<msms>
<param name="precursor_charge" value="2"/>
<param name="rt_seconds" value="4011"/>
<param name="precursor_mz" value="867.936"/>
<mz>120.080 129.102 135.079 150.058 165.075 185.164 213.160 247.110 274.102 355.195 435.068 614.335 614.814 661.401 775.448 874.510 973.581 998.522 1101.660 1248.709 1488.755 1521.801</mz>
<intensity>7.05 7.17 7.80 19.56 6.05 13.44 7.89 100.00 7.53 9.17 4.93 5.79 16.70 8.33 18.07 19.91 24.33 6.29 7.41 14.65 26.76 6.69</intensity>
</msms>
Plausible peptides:
#1 TPGVMKPGMVFTIEPM	90%
Modifications: none
Formula: C78H127N17O21S3
Calculated monoisotopic mass: 1733.8555 Da
Cleavages seen: 5 of 15
Source protein: Methionine aminopeptidase 1 (MAP1, Q01662)
Position in protein: 314-329
Observed mass: 1733.857 Da
Ion assignments: 150.058: y1 +M, 247.110: y2 +P, 355.195: b4, 614.335: b6 +MK, 998.522: b10, 1488.755: b14, 614.814: b12-18^2, 120.080: imm F

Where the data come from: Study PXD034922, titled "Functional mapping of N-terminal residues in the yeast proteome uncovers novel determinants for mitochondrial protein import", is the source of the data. The sample was prepared from Saccharomyces cerevisiae. Sample conditions: strain: BY4741; material: cells; genotype: NAT3-protein A tagged; treatment: bait Nat3p (NatB); extract: IgG affinity purification of translating ribosomes (sel-TRAP). Protease for the digest: trypsin. Instrument: Q Exactive, HCD.